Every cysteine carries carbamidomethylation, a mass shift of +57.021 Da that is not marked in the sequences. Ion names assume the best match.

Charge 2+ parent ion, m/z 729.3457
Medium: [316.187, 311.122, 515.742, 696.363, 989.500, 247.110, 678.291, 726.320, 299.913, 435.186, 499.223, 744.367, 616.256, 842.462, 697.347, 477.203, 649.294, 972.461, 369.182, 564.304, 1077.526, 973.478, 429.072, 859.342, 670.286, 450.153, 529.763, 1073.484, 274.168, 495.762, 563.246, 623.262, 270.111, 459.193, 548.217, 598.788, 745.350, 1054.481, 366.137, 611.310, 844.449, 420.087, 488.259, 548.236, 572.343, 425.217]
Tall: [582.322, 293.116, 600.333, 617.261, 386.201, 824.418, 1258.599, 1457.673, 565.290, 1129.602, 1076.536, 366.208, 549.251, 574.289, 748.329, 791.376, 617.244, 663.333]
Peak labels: 311.122 is y2 +EY; 616.256 is y5 +FSA; 386.201 is b4; 600.333 is b6 +TL; 989.500 is b9 +NQF; 1076.536 is b10 +S; 293.116 is y2-H2O; 1054.481 is y9-H2O; 582.322 is b6-H2O; 696.363 is b7-H2O; 697.347 is b7-NH3; 824.418 is b8-H2O; 1258.599 is b12-H2O; 435.186 is int(FSAE); 477.203 is int(NQFS)
Putative IDs:
#1 VSQATLNQFSAEY	near certain
Mass error: -4.5 ppm
Backbone bonds with an ion: 6 of 12
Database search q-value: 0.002

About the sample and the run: This sample is of Caulobacter vibrioides NA1000 origin. Proteolytic enzyme: trypsin. Spectra were acquired on timsTOF Pro.